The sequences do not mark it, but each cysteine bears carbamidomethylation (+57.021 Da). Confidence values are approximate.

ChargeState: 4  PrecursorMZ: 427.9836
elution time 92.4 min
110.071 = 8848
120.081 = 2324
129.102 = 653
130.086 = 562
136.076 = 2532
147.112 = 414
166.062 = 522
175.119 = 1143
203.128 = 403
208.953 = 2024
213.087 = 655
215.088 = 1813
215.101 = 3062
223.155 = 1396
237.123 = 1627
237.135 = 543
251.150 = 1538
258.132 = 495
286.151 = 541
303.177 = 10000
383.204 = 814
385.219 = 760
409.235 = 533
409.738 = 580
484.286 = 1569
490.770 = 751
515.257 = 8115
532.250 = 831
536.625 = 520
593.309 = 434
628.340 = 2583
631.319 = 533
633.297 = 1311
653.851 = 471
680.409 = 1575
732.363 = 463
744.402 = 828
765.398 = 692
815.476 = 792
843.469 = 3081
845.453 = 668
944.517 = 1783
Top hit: TYRPDVLVHLPDQR (confidence 0.99)
PTMs: none
Calculated mass: 1707.9057 Da
Mass error: -0.2 ppm
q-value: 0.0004
Residues whose order the peaks leave open: Y2-D5, P11-D12
Peak assignments: 110.071 = immonium H, 136.076 = immonium Y, 175.119 = y1, 213.087 = internal-PD, 215.101 = internal-DV, 223.155 = internal-HL-CO, 237.123 = a2, 237.135 = internal-VH, 251.150 = internal-HL, 258.132 = y4++, 286.151 = y2-NH3, 303.177 = y2, 383.204 = y6++, 515.257 = y4, 532.250 = internal-YRPD, 536.625 = y13+++, 628.340 = y5, 633.297 = b5, 732.363 = b6, 765.398 = y6, 845.453 = b7, 944.517 = b8

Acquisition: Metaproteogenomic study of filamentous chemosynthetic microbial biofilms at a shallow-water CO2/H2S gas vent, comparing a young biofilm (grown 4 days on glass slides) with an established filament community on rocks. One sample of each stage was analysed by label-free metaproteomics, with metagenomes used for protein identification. Conditions of this sample: organism: microbial mat metagenome (Epsilon- and Gammaproteobacteria); material: filamentous microbial biofilm; setting: shallow-water marine gas vent, about 3 m depth; extract: total protein, Laemmli buffer and urea, in-gel trypsin digest; method: label-free nanoLC-MS/MS, C18, Q Exactive HF, data-dependent acquisition. The digesting enzyme was trypsin.